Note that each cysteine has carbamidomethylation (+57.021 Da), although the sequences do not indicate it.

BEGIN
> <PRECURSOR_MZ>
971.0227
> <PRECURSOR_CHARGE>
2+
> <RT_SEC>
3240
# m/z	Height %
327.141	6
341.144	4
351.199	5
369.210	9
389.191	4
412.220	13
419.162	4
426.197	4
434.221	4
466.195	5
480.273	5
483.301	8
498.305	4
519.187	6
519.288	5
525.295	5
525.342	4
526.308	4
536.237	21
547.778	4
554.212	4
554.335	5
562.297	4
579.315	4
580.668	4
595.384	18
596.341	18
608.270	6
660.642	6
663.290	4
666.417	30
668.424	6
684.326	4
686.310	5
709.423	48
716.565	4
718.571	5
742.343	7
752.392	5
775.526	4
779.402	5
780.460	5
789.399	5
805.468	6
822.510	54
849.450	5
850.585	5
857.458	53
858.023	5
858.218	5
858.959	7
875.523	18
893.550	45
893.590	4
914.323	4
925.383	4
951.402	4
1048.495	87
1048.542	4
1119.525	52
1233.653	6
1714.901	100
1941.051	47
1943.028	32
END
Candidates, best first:
  NIPLSALIAPDGTMLSAEK, very high
Modified residues: none | Share of listed intensity explained: 48% | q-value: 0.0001 | Order not fixed by the main ion series: N1-I2, P3-L4, P10-G12, T13-L15, S16-K19
Peak identities: 341.144 int. APDG, 434.221 y4, 525.295 b5, 579.315 b6-NH3, 595.384 int. PLSALI, 596.341 b6, 709.423 b7, 752.392 y15++, 779.402 y7, 805.468 b8-NH3, 822.510 b8, 857.458 y17++, 875.523 b9-H2O, 893.550 b9, 1048.495 y10, 1119.525 y11

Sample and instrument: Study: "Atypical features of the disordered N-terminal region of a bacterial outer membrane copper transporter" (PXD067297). Sample source (organism): Caulobacter vibrioides NA1000. Sample details: strain: NA1000; medium: PYE. Protease for the digest: trypsin. Instrument | timsTOF Pro.